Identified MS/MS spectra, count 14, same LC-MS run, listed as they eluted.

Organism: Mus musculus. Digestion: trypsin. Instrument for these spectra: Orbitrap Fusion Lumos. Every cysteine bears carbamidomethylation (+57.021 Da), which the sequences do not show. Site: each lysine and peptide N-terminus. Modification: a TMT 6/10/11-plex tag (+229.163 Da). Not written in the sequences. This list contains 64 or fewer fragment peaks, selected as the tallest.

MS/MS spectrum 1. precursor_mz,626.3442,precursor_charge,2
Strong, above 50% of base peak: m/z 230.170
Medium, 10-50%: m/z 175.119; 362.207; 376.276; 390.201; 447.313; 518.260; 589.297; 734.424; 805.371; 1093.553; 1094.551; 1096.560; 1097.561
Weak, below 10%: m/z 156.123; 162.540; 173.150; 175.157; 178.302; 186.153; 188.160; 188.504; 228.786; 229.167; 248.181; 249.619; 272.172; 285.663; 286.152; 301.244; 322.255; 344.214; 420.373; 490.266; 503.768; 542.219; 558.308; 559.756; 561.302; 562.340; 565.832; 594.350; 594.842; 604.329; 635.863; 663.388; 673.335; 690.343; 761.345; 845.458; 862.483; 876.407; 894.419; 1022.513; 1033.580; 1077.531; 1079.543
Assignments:
230.170	tag ion
362.207	a1
376.276	y1
390.201	b1
447.313	y2
490.266	a2
518.260	b2
561.302	a3
562.340	y3
589.297	b3
663.388	y4
690.343	b4
734.424	y5
805.371	b5
845.458	y6-NH3
862.483	y6
876.407	b6
Rank 1: CQATDAK, very high, 99%
Neutral mass: 1250.674 Da
Residues whose order the peaks leave open: none

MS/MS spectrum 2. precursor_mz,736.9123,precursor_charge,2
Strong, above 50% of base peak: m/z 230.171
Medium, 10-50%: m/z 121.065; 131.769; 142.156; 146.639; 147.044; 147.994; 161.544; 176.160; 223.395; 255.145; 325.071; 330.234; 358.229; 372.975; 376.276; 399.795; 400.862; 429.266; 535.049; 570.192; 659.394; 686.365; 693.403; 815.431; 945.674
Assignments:
230.171	tag ion
330.234	a1
358.229	b1
376.276	y1
429.266	b2
659.394	y4
686.365	b4
Rank 1: QAQEQPGEK, very high, 99%
Neutral mass: 1471.810 Da
Residues whose order the peaks leave open: Q3-E4, P6-E8

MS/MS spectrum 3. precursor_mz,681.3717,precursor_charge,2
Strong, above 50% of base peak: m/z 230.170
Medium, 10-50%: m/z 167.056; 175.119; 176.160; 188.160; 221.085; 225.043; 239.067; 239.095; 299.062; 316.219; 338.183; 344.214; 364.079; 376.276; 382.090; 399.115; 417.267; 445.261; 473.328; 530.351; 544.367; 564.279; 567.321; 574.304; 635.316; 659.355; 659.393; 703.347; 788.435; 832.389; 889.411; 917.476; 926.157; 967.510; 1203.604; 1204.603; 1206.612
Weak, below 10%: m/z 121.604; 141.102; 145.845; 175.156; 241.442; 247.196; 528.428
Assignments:
230.170	tag ion
316.219	a1
344.214	b1
376.276	y1
417.267	a2
445.261	b2
473.328	y2
530.351	y3
574.304	b3
659.393	y4
703.347	b4
788.435	y5
832.389	b5
889.411	b6
917.476	y6
Rank 1: NTEEEGPK, very high, 99%
Neutral mass: 1360.729 Da
Residues whose order the peaks leave open: none

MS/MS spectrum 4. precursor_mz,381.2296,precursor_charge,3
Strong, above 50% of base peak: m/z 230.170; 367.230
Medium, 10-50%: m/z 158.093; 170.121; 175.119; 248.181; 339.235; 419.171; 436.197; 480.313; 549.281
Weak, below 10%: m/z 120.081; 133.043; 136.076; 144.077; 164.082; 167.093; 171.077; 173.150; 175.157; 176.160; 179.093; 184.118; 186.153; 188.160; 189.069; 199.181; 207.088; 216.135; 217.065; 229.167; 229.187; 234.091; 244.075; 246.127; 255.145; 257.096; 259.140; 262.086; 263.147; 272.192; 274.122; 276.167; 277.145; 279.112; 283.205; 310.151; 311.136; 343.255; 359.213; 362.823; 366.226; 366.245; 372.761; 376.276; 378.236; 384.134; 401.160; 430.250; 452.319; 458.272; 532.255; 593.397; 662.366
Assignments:
133.043	immonium C(cam)
158.093	y1-NH3
175.119	y1
184.118	b1²⁺
230.170	tag ion
234.091	int. CT-CO
244.075	int. CT-H2O
246.127	int. IC-CO
259.140	y2-NH3
262.086	int. CT
274.122	int. IC
276.167	y2
339.235	a1
367.230	b1
419.171	y3-NH3
436.197	y3
452.319	a2
480.313	b2
532.255	y4-NH3
549.281	y4
593.397	b3
662.366	y5
Rank 1: HLIICTR, very high, 99%
Neutral mass: 1140.667 Da
Residues whose order the peaks leave open: none

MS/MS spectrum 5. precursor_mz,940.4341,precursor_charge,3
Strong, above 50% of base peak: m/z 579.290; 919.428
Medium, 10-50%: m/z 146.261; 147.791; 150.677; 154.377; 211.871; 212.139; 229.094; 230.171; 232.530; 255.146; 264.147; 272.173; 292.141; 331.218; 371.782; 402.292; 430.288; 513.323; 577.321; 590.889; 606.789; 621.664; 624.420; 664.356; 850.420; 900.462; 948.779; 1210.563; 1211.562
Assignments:
230.171	tag ion
255.146	y2-NH3
272.173	y2
292.141	int. PGH
331.218	b1
402.292	a2
430.288	b2
513.323	b3-CH4SO
577.321	b3
579.290	y5
664.356	b4
850.420	b6
900.462	b7-CH4SO
919.428	y8
1210.563	y11
1211.562	y11 M+1
Rank 1: TVM(+15.99)SGENADEASTAPGHPQDGSYPR, high, 90%
Neutral mass: 2818.280 Da
Residues whose order the peaks leave open: G5-E6, N7-A14, P15-H17, P18-D20, G21-Y23, P24-R25

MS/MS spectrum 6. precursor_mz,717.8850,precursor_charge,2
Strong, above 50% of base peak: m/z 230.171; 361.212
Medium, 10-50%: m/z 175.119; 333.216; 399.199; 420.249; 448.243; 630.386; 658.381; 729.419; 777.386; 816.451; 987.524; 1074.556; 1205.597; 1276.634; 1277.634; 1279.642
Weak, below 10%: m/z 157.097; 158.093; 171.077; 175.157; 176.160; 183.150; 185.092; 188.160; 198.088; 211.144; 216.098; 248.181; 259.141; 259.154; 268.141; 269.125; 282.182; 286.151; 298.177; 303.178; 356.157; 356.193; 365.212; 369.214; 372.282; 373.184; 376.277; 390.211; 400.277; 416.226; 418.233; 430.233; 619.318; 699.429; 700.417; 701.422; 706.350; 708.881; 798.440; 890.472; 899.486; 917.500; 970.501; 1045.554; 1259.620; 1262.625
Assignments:
157.097	int. SP-CO
158.093	y1-NH3
175.119	y1
183.150	int. PL-CO
185.092	int. SP
198.088	int. QS-H2O
211.144	int. PL
216.098	int. QS
230.171	tag ion
282.182	int. PLA
286.151	y2-NH3
298.177	int. SPL
303.178	y2
333.216	a1
361.212	b1
369.214	int. SPLA
373.184	y3-NH3
390.211	y3
420.249	a2
430.233	b2-H2O
448.243	b2
619.318	y5
630.386	a4
658.381	b4
701.422	a5
706.350	y6
708.881	parent-H2O²⁺
729.419	b5
777.386	y7
798.440	b6-H2O
816.451	b6
890.472	y8
899.486	b7-H2O
917.500	b7
970.501	y9-NH3
987.524	y9
1045.554	b8
1074.556	y10
Rank 1: MSPLASTQSQR, very high, 99%
Neutral mass: 1433.755 Da
Residues whose order the peaks leave open: none

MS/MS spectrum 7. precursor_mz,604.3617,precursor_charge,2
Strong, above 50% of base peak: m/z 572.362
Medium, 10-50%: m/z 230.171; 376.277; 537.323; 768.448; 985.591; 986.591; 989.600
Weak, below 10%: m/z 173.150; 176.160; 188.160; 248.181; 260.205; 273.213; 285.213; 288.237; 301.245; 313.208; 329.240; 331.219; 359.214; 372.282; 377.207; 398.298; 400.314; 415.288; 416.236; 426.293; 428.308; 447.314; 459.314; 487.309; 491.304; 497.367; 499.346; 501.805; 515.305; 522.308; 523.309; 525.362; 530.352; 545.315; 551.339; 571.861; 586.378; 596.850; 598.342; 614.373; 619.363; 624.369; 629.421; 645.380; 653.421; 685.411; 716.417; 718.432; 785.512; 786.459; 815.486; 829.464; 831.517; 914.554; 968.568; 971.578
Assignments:
230.171	tag ion
301.245	a1
329.240	b1
376.277	y1
400.314	a2
428.308	b2
459.314	y2-CH4SO
499.346	b3
523.309	y2
530.352	y3-CH4SO
572.362	parent-CH4SO²⁺
586.378	a4
614.373	b4
645.380	y4-CH4SO
685.411	b5
716.417	y5-CH4SO
768.448	b6-CH4SO
815.486	y6-CH4SO
Rank 1: VVADAM(+15.99)K, high, 90%
Neutral mass: 1206.709 Da
Residues whose order the peaks leave open: none

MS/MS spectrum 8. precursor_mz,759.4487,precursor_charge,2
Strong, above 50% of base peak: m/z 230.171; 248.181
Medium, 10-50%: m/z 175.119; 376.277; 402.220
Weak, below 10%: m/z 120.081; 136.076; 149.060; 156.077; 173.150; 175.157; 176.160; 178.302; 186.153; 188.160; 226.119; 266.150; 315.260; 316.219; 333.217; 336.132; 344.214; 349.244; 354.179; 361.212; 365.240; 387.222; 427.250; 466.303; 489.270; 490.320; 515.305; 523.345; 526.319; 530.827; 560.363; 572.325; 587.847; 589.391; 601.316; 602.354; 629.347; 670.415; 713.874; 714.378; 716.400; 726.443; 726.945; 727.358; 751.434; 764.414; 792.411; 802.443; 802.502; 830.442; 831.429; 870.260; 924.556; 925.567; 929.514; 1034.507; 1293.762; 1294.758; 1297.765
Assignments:
230.171	tag ion
333.217	a1
361.212	b1
376.277	y1
489.270	b2
490.320	y2
589.391	y3
602.354	b3
716.400	b4
802.443	a5
802.502	y5
830.442	b5
929.514	b6
Rank 1: MQLNNVVNK, high, 90%
Neutral mass: 1516.883 Da
Residues whose order the peaks leave open: none

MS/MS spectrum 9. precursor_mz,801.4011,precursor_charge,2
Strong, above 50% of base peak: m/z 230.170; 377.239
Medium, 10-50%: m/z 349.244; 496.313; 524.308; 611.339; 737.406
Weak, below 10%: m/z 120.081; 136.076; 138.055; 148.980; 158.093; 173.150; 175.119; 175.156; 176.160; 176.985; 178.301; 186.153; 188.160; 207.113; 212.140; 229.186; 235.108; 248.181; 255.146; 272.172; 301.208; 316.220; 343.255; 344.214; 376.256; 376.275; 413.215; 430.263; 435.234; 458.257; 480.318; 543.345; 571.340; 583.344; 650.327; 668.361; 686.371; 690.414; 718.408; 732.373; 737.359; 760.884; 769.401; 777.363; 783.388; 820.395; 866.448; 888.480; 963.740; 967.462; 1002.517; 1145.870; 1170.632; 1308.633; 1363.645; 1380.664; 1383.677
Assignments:
120.081	immonium F
136.076	immonium Y
158.093	y1-NH3
175.119	y1
230.170	tag ion
255.146	y2-NH3
272.172	y2
316.220	a1
344.214	b1
430.263	a2
435.234	y3
458.257	b2
543.345	a3
571.340	b3
650.327	y5
690.414	a4
718.408	b4
737.359	y6
769.401	parent-CH4SO²⁺
820.395	y7-CH4SO
888.480	b6-CH4SO
967.462	y8-CH4SO
1002.517	b7-CH4SO
Rank 1: NNIFM(+15.99)SNTYPR, high, 90%
Neutral mass: 1600.788 Da
Residues whose order the peaks leave open: N7-T8

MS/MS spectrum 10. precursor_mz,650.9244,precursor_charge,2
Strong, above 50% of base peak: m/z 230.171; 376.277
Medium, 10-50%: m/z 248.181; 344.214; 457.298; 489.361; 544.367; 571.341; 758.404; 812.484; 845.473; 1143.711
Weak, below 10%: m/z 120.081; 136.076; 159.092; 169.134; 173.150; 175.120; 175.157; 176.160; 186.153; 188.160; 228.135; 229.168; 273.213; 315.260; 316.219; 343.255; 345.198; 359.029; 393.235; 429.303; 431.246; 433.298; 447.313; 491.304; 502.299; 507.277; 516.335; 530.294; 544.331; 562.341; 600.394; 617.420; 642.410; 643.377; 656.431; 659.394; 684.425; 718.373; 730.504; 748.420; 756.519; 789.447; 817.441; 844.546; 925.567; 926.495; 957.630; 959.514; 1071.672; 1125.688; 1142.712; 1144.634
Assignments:
230.171	tag ion
316.219	a1
344.214	b1
376.277	y1
429.303	a2
457.298	b2
489.361	y2
571.341	b3
600.394	y3-NH3
617.420	y3
642.410	parent-NH3²⁺
656.431	a4
684.425	b4
730.504	y4
812.484	b5
844.546	y5
925.567	b6
957.630	y6
Rank 1: NLNIQLK, very high, 99%
Neutral mass: 1299.834 Da
Residues whose order the peaks leave open: none
Likely also present: NWLDPAK (2+, m/z 651.39): y2 447.313, b2 530.294, y3 544.367, b3 643.377, y4 659.394, b4 758.404, b6 926.495

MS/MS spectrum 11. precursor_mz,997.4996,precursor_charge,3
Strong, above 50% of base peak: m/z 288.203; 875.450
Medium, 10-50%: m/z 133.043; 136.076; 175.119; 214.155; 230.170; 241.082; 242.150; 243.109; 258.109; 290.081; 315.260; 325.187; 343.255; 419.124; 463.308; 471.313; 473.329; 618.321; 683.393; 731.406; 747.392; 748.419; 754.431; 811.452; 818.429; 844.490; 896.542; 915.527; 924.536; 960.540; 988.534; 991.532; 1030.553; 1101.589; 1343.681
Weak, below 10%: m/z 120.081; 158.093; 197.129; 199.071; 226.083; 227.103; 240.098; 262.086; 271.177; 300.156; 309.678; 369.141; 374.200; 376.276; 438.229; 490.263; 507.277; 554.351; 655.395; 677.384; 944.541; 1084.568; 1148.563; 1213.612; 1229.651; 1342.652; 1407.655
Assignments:
133.043	immonium C(cam)
158.093	y1-NH3
175.119	y1
214.155	int. QL-CO
230.170	tag ion
240.098	int. EQ-H2O
242.150	int. QL
243.109	int. NQ
258.109	int. EQ
262.086	int. CE-CO
271.177	y2-NH3
288.203	y2
290.081	int. CE
300.156	int. DAL
315.260	a1
343.255	b1
419.124	int. CEE
471.313	b2
490.263	y4
554.351	b3-CH4SO
618.321	y5
683.393	b4-CH4SO
731.406	y6
747.392	b4
754.431	b5-CH4SO
811.452	b6-CH4SO
818.429	b5
844.490	y7
875.450	b6
915.527	y8
924.536	b7-CH4SO
960.540	a7
988.534	b7
1030.553	y9
1084.568	y10-NH3
1101.589	y10
1148.563	b8
1213.612	b9-CH4SO
1229.651	y11
1342.652	b10-CH4SO
1343.681	y12
Rank 1: LQM(+15.99)EAGLCEEQLNQADALLQSDIR, very high, 99%
Neutral mass: 2989.477 Da
Residues whose order the peaks leave open: M3-E4, E9-L12, S21-D22

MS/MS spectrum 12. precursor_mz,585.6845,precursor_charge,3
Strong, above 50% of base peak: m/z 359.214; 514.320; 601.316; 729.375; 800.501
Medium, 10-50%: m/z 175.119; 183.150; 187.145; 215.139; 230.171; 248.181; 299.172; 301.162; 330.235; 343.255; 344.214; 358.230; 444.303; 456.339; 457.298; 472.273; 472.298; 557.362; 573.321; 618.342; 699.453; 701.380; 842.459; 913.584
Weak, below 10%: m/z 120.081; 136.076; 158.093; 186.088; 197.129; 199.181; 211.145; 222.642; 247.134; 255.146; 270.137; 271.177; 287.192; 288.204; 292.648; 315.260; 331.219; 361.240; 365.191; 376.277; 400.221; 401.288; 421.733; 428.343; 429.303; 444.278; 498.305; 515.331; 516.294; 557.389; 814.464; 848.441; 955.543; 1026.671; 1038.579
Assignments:
158.093	y1-NH3
175.119	y1
186.088	int. AN
187.145	int. LT-CO
197.129	int. LT-H2O
215.139	int. LT
230.171	tag ion
271.177	y2-NH3
288.204	y2
299.172	int. LAN
344.214	b1
400.221	int. TLAN
401.288	y3
444.278	a2
457.298	y8²⁺
472.273	b2
498.305	y4-NH3
515.331	y4
573.321	a3
601.316	b3
699.453	y6
701.380	a4
729.375	b4
800.501	y7
814.464	a5
842.459	b5
913.584	y8
955.543	b6
1026.671	y9
1038.579	b7-H2O
Rank 1: NQEQLLTLANILR, very high, 99%
Neutral mass: 1754.032 Da
Residues whose order the peaks leave open: L8-A9

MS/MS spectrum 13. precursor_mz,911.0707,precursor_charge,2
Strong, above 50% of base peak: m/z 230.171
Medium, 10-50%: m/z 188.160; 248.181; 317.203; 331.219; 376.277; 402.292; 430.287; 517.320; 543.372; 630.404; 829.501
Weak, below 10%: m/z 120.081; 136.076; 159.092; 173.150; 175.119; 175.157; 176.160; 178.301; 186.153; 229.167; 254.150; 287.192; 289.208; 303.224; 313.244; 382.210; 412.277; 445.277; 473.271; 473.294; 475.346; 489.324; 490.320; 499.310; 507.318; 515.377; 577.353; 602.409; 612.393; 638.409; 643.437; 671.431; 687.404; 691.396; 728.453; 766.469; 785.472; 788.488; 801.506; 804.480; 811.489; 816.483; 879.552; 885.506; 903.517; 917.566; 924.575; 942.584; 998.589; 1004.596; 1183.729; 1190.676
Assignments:
136.076	immonium Y
230.171	tag ion
289.208	a1
317.203	b1
376.277	y1
402.292	a2
412.277	b2-H2O
430.287	b2
475.346	y2
515.377	a3
543.372	b3
638.409	y3
643.437	a4
671.431	b4
728.453	b5
766.469	y4
801.506	a6
811.489	b6-H2O
829.501	b6
879.552	y5
924.575	b7-H2O
942.584	b7
1183.729	b9
Rank 1: SLLQGTILQYVK, very high, 99%
Neutral mass: 1820.127 Da
Residues whose order the peaks leave open: none

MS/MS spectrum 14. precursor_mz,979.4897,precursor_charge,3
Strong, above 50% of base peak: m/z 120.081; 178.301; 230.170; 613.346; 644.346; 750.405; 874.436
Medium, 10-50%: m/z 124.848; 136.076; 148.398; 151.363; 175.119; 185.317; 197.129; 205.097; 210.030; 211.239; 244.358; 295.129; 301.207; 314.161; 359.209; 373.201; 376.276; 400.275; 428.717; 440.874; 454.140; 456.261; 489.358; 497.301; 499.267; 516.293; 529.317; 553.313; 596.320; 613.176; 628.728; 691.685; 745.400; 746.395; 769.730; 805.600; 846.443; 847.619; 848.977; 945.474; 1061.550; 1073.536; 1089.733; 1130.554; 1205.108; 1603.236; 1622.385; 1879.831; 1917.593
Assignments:
120.081	immonium F
136.076	immonium Y
175.119	y1
205.097	int. GF
230.170	tag ion
301.207	b1
400.275	b2
499.267	y4-NH3
516.293	y4
529.317	b3
596.320	y5-NH3
613.346	y5
644.346	b4
745.400	b5
750.405	y6
846.443	a6
874.436	b6
945.474	b7
1073.536	b8
1130.554	b9
Rank 1: AVEDTEAQGFAGLFAAYTDHPPPFR, very high, 99%
Neutral mass: 2935.447 Da
Residues whose order the peaks leave open: F10-D19, P22-F24